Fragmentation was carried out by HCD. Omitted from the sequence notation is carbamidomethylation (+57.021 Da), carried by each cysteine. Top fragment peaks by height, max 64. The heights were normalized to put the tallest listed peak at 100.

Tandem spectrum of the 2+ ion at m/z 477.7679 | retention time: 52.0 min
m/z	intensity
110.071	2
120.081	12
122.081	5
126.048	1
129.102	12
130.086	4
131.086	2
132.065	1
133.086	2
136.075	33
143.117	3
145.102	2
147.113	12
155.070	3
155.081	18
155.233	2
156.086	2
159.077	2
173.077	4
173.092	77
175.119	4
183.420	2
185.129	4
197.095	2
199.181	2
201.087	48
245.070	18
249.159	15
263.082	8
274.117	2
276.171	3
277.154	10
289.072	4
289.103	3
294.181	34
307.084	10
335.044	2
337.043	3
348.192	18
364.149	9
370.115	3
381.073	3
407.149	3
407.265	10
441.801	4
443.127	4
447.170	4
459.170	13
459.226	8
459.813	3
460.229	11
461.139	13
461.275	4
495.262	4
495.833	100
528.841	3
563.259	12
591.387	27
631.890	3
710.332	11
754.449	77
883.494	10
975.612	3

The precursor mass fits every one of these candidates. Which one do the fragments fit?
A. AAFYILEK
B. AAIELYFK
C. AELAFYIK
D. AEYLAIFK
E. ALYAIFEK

Choose D, AEYLAIFK. How many b and y ions does each candidate match? 2 for A, 3 for B, 4 for C, 8 for D and 4 for E.

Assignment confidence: confident
Annotated peaks: 120.08 [imm. F], 129.10 [y1-H2O], 130.09 [y1-NH3], 136.08 [imm. Y], 147.11 [y1], 173.09 [a2], 185.13 [internal-LA], 201.09 [b2], 276.17 [y2-H2O], 277.15 [y2-NH3], 294.18 [y2], 348.19 [internal-YLA], 364.15 [b3], 407.27 [y3], 459.23 [b4-H2O], 461.28 [y4-NH3], 591.39 [y5], 754.45 [y6], 883.49 [y7]